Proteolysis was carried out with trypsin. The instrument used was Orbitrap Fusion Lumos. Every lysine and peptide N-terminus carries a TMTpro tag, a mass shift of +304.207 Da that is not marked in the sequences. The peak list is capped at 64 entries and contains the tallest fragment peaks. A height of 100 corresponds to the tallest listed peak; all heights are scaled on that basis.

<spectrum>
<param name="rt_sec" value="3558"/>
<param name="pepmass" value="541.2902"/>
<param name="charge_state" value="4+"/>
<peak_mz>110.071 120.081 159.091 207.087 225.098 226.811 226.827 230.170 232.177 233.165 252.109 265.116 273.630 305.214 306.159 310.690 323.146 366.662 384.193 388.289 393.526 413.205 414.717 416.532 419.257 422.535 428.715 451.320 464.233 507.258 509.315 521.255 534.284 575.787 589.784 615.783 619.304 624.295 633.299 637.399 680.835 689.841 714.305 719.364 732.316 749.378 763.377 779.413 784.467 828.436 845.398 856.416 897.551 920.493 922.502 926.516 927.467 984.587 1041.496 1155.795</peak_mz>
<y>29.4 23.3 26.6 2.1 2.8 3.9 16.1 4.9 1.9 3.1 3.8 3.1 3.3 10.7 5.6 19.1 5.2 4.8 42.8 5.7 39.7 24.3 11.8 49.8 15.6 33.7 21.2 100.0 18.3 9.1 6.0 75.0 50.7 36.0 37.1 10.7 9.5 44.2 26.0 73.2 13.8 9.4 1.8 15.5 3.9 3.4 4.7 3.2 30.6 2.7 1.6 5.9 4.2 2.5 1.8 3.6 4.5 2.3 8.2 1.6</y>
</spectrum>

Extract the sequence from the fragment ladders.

The precursor ion (m/z 541.2902, charge 4+) has a neutral mass of 2161.132 Da.

Start at 19.018 (water plus a proton) and follow the y series from the C-terminus:
y1 451.320: +432.302 = K(+304.21)
y2 637.399: +186.079 = W
y3 784.467: +147.068 = F
y4 897.551: +113.084 = L/I
y5 984.587: +87.036 = S
The gap from the last y ion to the whole peptide (MH+) is 1177.55, which corresponds to an unread stretch

The b series is read from the N-terminus and starts from a proton (1.007):
b1 419.257: +418.250 = N with the terminal +304.21
b2 534.284: +115.027 = a gap consistent with D
b ion 719.364: +185.080 = a mass that would fit A + N, or G + Q
b ion 856.416: +137.052 = H
b ion 927.467: +71.051 = A
b ion 1041.496: +114.029 = N

Between the cleavages of b 1041.496 and y 984.587, by the precursor mass: 137.06 = H

Combined: N<gap 115.027><gap 185.080>HANHSLFWK. These steps give only the mass of each gap. Read L as L or I.

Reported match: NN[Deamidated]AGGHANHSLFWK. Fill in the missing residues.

Gap 115.027 -> N[Deamidated] (115.027)
Gap 185.080 -> AGG (185.080)
Whole peptide: calculated 2161.131 Da, measured 2161.132.

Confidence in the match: very likely, 95%
Annotation:
- y1, 451.320
- b8^2+, 521.255
- y2, 637.399
- b2, 534.284
- b10-H2O^2+, 624.295
- b9^3+, 393.526
- b9^2+, 589.784
- b10^3+, 422.535
- y3, 784.467
- imm. H, 110.071
- imm. W, 159.091
- b10^2+, 633.299
- imm. F, 120.081
- b6^2+, 428.715
- y2-NH3^2+, 310.690
- b7^2+, 464.233
- b1, 419.257
- b5, 719.364
- b11-H2O^2+, 680.835
- intact tag, 305.214
- b11^2+, 689.841
- b8, 1041.496
- b6, 856.416
- internal-HAN, 323.146
- b12^2+, 763.377
- b7, 927.467
- y4, 897.551
- internal-NH, 252.109
- y11^2+, 779.413
- internal-HS, 225.098
- y5, 984.587
- internal-HS-H2O, 207.087